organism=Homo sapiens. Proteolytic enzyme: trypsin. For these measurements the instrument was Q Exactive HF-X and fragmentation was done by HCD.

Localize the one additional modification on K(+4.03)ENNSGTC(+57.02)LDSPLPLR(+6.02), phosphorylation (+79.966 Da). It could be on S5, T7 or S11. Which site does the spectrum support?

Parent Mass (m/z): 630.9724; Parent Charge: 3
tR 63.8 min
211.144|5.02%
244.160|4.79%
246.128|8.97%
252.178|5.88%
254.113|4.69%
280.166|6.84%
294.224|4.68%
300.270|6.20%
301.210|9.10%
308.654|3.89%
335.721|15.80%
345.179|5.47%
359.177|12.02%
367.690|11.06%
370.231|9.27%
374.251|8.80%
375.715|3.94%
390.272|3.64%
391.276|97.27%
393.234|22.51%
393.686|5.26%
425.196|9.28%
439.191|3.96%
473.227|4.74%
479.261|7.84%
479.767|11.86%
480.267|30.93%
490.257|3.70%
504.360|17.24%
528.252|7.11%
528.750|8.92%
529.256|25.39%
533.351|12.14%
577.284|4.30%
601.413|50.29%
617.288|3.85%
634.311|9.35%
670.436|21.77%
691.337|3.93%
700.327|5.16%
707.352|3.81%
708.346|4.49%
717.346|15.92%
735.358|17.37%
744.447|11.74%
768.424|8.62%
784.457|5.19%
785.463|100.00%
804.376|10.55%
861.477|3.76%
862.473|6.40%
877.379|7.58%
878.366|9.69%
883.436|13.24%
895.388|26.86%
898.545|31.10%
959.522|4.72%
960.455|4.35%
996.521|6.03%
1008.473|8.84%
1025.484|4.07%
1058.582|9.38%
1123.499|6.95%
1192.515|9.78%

The observation of b7 at 735.358, y7 at 883.436 and b8 at 895.388 is consistent with S11 and inconsistent with T7. A modification at S11 accounts for b7 at 735.358, y7 at 883.436 and b8 at 895.388, whereas one at S5 does not. The peptide is K(+4.03)ENNSGTC(+57.02)LDS(+79.97)PLPLR(+6.02), with the modification on S11.

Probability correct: 99%
Peak labels: y2 294.22, y3 391.28, y4 504.36, y5 601.41, y5^2+ 301.21, y7 883.44, y8 996.52, b4 490.26, b5 577.28, b6 634.31, b7 735.36, b8 895.39, b9 1008.47, b10 1123.50, y3-NH3 374.25, y6-H3PO4 670.44, y6-H3PO4^2+ 335.72, y7-H3PO4 785.46, y7-H3PO4^2+ 393.23, y8-H3PO4 898.55, y9-H3PO4 1058.58, b2-H2O 244.16, b4-NH3 473.23, b6-NH3 617.29, b6-H2O^2+ 308.65, b7-H2O 717.35, b7-H2O^2+ 359.18, b8-H2O 877.38, b8-NH3 878.37, b8-H2O^2+ 439.19, b11-H3PO4 1192.52, internal PL 211.14